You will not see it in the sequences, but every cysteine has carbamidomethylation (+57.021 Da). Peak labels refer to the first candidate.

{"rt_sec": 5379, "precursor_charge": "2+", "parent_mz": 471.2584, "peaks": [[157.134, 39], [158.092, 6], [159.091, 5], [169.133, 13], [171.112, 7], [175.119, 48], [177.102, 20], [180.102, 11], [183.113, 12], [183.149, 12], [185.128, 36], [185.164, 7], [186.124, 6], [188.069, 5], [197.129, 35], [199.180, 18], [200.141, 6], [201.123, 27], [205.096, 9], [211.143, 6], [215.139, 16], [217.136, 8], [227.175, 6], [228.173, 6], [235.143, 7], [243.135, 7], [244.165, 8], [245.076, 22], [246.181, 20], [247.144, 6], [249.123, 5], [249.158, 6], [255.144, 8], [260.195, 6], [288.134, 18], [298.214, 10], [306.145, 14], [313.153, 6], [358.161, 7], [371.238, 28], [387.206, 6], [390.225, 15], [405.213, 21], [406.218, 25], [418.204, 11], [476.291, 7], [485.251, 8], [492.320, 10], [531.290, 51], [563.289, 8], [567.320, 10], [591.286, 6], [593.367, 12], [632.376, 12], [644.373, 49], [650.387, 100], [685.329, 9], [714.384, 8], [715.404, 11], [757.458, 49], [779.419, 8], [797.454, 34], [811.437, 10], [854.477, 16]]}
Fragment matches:
- y6, 650.39
- y7, 797.45
- int GTFV, 405.21
- y2, 246.18
- int FGT-H2O, 288.13
- y8, 854.48
- y7-H2O^2+, 390.23
- int FGT, 306.15
- y6-H2O, 632.38
- y5, 593.37
- y4, 492.32
- y2-H2O, 228.17
Peptide matches: {"SGFGTFVVK": "99%"}
PTMs: none
Monoisotopic mass: 940.5018 Da
Mass error: +0.5 ppm
Bond coverage: 6 of 8
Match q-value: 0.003
Protein: DNA-binding protein HU (hup, O67461)
Location: 51-59
Protein's organism: Aquifex aeolicus
Stretches of unproven order: F6-V7, V8-K9

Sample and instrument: The origin of the sample is Aquifex aeolicus. Sample conditions: strain: VF5; material: cells; medium: SME mineral medium with thiosulfate under H2/CO2; time: late exponential phase; extract: total protein extract (5% SDS), S-Trap digestion. Protease for the digest: trypsin. Note that the data were acquired on Q Exactive with HCD fragmentation.